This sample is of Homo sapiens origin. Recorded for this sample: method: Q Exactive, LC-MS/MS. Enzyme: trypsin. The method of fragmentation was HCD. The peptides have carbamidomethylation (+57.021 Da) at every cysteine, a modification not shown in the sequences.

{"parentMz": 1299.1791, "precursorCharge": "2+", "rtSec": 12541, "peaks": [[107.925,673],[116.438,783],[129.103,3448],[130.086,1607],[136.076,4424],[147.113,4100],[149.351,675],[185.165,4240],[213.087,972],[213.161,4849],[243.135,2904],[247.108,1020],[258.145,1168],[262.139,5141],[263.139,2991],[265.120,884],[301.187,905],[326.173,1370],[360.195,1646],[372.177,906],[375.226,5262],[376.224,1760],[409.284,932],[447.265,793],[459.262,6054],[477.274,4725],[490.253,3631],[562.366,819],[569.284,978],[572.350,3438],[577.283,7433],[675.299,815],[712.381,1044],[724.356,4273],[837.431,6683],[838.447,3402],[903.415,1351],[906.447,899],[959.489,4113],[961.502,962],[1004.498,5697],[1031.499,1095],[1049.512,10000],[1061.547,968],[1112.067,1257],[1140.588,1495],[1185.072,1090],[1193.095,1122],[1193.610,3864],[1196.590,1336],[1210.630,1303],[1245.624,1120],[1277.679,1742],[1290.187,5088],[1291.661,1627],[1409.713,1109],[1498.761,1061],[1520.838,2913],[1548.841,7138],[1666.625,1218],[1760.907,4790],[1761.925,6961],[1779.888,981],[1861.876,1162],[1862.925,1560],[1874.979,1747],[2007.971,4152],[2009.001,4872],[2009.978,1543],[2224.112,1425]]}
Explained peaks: 147.113 y_1 +K, 262.139 y_2 +D, 375.226 y_3 +L, 490.253 y_4 +D, 577.283 y_5 +S, 724.356 y_6 +F, 837.431 y_7 +L, 1049.512 y_9 +PD, 1196.590 y_10 +F, 2007.971 y_17, 1004.498 y_17^2+, 1193.095 y_20^2+ +YTL, 213.161 b_2 +LV, 376.224 b_3 +Y, 477.274 b_4 +T, 1548.841 b_13, 1760.907 b_15 +PD, 1112.067 b_19^2+, 129.103 y_1-H2O, 130.086 y_1-NH3, 1031.499 y_9-H2O, 1779.888 y_15-H2O, 459.262 b_4-H2O, 572.350 b_5-H2O, 185.165 a_2, 1520.838 a_13, 1290.187 precursor-H2O^2+, 213.087 PD internal, 243.135 LE internal, 247.108 YT-H2O internal, 263.139 VY internal, 265.120 YT internal, 326.173 PDL internal, 675.299 PDLFSD internal, 136.076 immonium Y, 1761.925 b_15 isotope
Proposed peptides:
- LVYTLPLERTNTFPDLFSDLDK (prob. 99%)
Modifications: none
Elemental formula: C120H185N27O37
Monoisotopic mass: 2596.3425 Da
Precursor error: +0.5 ppm
Matched intensity: 73%
Bonds covered: 13 of 21
Source protein: ATP-binding cassette sub-family A member 6 (ABCA6, Q8N139)
Order taken from the database: L1-V2, P6-T12, P14-D15